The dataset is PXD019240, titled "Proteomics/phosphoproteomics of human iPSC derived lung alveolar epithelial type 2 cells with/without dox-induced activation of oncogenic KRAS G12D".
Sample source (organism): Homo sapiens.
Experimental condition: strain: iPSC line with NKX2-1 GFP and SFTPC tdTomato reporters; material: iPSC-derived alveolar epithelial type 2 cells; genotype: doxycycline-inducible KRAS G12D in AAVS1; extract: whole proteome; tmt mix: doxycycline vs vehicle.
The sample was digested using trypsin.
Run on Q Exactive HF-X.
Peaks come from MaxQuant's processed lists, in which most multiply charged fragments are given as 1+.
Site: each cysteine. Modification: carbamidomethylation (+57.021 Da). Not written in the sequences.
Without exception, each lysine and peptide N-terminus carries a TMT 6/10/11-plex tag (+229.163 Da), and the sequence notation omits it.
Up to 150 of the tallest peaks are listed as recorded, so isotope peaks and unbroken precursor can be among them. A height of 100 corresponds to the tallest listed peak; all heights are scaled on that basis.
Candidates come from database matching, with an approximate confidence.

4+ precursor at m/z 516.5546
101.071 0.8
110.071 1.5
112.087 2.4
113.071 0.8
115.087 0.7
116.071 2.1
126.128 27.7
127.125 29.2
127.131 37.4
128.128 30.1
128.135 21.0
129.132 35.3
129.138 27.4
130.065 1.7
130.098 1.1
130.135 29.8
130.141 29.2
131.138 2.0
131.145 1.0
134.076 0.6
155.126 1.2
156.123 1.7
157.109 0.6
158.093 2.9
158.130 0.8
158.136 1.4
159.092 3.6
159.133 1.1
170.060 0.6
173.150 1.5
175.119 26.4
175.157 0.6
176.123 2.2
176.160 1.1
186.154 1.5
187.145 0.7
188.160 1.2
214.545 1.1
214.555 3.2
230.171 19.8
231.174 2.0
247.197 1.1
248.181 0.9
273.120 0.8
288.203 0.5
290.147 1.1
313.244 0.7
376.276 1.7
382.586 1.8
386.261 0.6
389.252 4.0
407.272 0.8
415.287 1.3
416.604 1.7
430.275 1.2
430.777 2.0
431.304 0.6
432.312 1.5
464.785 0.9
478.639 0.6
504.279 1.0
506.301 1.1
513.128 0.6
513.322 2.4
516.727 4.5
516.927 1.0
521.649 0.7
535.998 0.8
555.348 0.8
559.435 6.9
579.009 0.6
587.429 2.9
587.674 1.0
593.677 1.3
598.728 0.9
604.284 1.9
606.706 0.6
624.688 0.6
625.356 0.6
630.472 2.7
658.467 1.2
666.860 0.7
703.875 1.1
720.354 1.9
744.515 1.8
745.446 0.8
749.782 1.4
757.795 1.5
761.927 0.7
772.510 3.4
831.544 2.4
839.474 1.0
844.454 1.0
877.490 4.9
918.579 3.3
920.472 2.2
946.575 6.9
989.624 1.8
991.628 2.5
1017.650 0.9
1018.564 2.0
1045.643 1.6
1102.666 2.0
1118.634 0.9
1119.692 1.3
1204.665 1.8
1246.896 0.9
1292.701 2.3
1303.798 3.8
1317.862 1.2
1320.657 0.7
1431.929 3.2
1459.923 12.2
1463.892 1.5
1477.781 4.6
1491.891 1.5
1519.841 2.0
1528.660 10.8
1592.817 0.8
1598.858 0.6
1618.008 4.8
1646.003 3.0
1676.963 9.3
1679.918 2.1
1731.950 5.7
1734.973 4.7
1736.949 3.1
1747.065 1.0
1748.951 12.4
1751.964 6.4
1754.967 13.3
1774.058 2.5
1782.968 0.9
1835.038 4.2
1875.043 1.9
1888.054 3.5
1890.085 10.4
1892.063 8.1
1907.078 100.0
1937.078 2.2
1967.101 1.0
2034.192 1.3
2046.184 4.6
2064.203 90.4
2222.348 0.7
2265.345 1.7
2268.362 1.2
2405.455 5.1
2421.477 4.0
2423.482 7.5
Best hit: KANSSVGKWQDR
Reliability: 0.99
Mods: only the fixed ones; Mass error: +0.0 ppm; Bond coverage: 11 of 11; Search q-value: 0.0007; Protein's organism: Homo sapiens; Precursor neutral mass: 2062.189 Da; Order not shown by the fragments: none
Assignments: Imm-Q (101.071); Imm-R-17 (112.087); tag reporter (126.128); tag reporter (127.125); tag reporter (127.131); tag reporter (128.128); tag reporter (128.135); tag reporter (129.132); tag reporter (129.138); tag reporter (130.135); tag reporter (130.141); tag reporter (131.138); tag reporter (131.145); y1-18 (157.109); y1-17 (158.093); Imm-W (159.092); y1 (175.119); y1 M+1 (176.123); tag ion (230.171); tag ion M+1 (231.174); y2-17 (273.120); y2 (290.147); b4^2 (430.275); b5-18^2 (464.785); a1 (559.435); b1 (587.429); y4 (604.284); a2 (630.472); b2 (658.467); a3 (744.515); b3 (772.510); a5 (918.579); b5 (946.575); a6 (1017.650); y6 (1018.564); b6 (1045.643); b7 (1102.666); y8 (1204.665); a8 (1431.929); b8 (1459.923); a9 (1618.008); b9 (1646.003); b10 (1774.058)